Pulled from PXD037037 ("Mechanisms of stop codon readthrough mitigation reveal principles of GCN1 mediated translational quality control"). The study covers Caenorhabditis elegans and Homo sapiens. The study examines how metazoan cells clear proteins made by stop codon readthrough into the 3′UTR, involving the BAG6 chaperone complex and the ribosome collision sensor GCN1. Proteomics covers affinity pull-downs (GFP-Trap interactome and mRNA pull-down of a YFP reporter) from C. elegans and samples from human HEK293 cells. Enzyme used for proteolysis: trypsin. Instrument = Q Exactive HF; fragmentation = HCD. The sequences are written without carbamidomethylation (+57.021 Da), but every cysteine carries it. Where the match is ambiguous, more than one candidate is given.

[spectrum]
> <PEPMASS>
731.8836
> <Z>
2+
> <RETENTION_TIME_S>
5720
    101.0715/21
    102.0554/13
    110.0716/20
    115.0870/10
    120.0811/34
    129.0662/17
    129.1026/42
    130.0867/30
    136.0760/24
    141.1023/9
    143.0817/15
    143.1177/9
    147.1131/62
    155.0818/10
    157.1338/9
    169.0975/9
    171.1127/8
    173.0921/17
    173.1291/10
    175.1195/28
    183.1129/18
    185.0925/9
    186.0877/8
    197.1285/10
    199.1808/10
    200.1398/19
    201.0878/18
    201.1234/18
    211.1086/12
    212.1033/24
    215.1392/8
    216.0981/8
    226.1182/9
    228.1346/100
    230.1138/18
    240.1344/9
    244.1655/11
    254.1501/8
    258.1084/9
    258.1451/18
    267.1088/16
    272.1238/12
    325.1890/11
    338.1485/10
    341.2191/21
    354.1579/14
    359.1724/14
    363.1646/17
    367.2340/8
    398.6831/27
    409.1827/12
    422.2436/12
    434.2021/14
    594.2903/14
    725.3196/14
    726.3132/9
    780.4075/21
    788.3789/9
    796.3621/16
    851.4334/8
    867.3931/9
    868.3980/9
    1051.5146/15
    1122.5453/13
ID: LNLANTEITQW(diox)K
Conf.: tentative
Labelled peaks: imm Q (101.0715) | imm E (102.0554) | y1-H2O (129.1026) | y1-NH3 (130.0867) | y1 (147.1131) | a2 (200.1398) | b2-NH3 (211.1086) | b2 (228.1346) | b3 (341.2191) | y4 (594.2903) | y8 (1051.5146) | y9 (1122.5453)